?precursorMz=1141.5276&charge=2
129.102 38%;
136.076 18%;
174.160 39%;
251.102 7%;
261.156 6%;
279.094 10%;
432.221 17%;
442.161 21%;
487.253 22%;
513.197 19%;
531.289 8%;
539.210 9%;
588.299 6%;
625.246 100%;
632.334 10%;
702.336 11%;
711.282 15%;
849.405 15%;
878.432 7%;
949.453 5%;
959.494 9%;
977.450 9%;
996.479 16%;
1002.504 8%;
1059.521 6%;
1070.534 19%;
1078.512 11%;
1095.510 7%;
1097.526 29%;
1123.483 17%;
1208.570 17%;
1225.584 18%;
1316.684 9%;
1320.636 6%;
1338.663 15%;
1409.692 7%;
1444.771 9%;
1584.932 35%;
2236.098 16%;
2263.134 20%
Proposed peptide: DMGKDYYALQTFFNTPNEK (confidence 98%)
PTMs: none; Formula: C103H148N24O33S; Monoisotopic mass: 2281.0361 Da; Explained intensity: 39%; Cleavages seen: 9 of 18; Neutral mass: 2281.041 Da; Order not fixed by the main ion series: D1-Y7, P16-K19
Matched peaks:
* 129.102 = y1-18
* 1097.526 = y9
* 487.253 = y4
* 442.161 = internal-DYY
* 513.197 = internal-DYYA
* 1225.584 = y10
* 136.076 = immonium Y
* 1208.570 = y10-17
* 996.479 = y8
* 1338.663 = y11
* 849.405 = y7
* 702.336 = y6
* 1409.692 = y12
* 1320.636 = y11-18
* 588.299 = y5

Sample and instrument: Enzyme used for proteolysis: trypsin.